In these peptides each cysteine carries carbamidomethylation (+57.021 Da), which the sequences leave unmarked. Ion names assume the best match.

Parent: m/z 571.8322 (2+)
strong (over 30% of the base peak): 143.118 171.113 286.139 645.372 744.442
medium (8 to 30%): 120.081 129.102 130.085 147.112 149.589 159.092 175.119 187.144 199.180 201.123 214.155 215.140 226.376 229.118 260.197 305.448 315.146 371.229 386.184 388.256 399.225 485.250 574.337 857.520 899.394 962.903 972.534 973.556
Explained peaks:
147.112,y(1)
260.197,y(2)
388.256,y(3)
574.337,y(4)
645.372,y(5)
744.442,y(6)
857.520,y(7)
972.534,y(8)
171.113,b(2)
286.139,b(3)
399.225,b(4)
129.102,y(1)-H2O
130.085,y(1)-NH3
371.229,y(3)-NH3
143.118,a(2)
201.123,internal-LD-CO
229.118,internal-LD
315.146,internal-WQ
386.184,internal-AWQ
485.250,internal-VAWQ
159.092,imm. W
Best hit: GLDLVAWQIK
Confidence: almost certain
Elemental formula: C54H87N13O14
Precursor error: +0.3 ppm
Share of listed intensity explained: 79%
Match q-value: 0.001
Protein match: Biotin carboxylase (lpg1829, Q5ZUG9)
Measured neutral mass: 1141.650 Da
Order not shown by the fragments: G1-L2

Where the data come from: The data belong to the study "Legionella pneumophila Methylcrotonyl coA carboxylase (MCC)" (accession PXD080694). Species listed for the study: Legionella pneumophila subsp. pneumophila and Legionella pneumophila subsp. pneumophila str. Philadelphia 1. Sample conditions: strain: Philadelphia 1 (ATCC 33152); extract: StrepXT affinity purification, SDS-PAGE gel band. Digestion of the proteins employed trypsin. Instrument | Orbitrap Exploris 240.